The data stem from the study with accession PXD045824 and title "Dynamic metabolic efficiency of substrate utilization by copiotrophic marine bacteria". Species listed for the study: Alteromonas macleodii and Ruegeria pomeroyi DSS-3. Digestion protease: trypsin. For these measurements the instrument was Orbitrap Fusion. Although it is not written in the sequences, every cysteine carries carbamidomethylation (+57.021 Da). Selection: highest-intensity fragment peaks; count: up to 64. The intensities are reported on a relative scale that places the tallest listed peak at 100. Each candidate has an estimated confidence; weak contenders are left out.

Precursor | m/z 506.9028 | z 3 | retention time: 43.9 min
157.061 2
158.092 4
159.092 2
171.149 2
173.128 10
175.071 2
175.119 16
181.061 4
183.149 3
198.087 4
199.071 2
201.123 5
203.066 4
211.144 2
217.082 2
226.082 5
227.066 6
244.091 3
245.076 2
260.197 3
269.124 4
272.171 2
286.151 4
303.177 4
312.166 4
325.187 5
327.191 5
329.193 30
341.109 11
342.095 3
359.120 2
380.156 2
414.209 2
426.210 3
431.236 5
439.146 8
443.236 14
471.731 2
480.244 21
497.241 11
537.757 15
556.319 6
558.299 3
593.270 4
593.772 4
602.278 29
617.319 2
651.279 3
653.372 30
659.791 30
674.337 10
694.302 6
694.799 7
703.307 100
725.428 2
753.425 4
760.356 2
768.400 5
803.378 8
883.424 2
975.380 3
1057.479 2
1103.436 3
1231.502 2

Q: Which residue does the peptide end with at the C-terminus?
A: Arginine, R.

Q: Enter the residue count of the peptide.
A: 12 residues in total.

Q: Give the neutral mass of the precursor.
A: Neutral mass: 1517.687 Da; formula: (m/z − 1.00728) × 3.

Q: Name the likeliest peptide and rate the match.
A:
1. ISDEDREGWQQR (prob. 99%)

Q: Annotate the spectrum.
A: 175.12 y1 +R; 303.18 y2 +Q; 431.24 y3 +Q; 617.32 y4 +W; 674.34 y5 +G; 803.38 y6 +E; 480.24 y7^2 +R; 537.76 y8^2 +D; 602.28 y9^2 +E; 659.79 y10^2 +D; 703.31 y11^2 +S; 201.12 b2 +IS; 158.09 y1-NH3; 286.15 y2-NH3; 414.21 y3-NH3; 471.73 y7-NH3^2; 1057.48 y8-NH3; 593.27 y9-H2O^2; 651.28 y10-NH3^2; 694.30 y11-H2O^2; 694.80 y11-NH3^2; 173.13 a2; 175.07 internal-SD-CO; 203.07 internal-SD; 217.08 internal-DE-CO; 227.07 internal-DE-H2O; 245.08 internal-DE; 159.09 imm. W; 593.77 y9-H2O^2 13C
Apparently also in the isolation window: QDDPLNPGR (2+), giving 244.09 b2; 329.19 y3; 359.12 b3; 443.24 y4; 556.32 y5; 653.37 y6; 768.40 y7; 883.42 y8